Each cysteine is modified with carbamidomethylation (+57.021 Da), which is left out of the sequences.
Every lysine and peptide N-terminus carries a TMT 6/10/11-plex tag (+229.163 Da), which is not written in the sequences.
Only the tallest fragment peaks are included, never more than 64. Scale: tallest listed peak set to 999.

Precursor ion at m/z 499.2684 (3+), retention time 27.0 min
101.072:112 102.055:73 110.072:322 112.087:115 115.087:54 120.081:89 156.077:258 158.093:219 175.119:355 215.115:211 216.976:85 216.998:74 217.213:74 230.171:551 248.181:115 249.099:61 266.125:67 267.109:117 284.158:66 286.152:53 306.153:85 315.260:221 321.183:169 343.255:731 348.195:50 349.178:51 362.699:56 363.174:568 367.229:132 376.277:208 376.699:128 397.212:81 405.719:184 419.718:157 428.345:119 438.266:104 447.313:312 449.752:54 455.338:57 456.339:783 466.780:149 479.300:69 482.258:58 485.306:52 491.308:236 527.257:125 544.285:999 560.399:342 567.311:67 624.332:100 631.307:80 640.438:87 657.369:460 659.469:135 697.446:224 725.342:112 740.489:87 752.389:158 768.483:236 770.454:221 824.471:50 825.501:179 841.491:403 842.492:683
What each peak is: y1 +H (156.077), y4 +FIQ (544.285), b1 +H (367.229), b2 +A (438.266), b3 +E (567.311), b3++ (284.158), b4 +G (624.332), b5 +Q (752.389), b5++ (376.699), y2-H2O (266.125), y2-NH3 (267.109), y4-NH3 (527.257), int. LSF (348.195), imm(Q) (101.072), imm(E) (102.055), imm(H) (110.072), imm(F) (120.081), cleaved tag (230.171)
Proposed peptide: HAEGQLSFIQH
Reliability: high
Monoisotopic mass: 1494.7782 Da
Precursor error: +3.4 ppm
Explained intensity: 28%
Cleavages seen: 7 of 10
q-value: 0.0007
Neutral mass: 1494.783 Da
Peptide ends: one end was not made by the enzyme

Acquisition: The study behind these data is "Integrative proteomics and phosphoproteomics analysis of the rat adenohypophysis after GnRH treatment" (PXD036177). Species of origin: Rattus norvegicus. Protein digestion was performed with trypsin. Mass spectrometer Q Exactive HF, fragmentation HCD.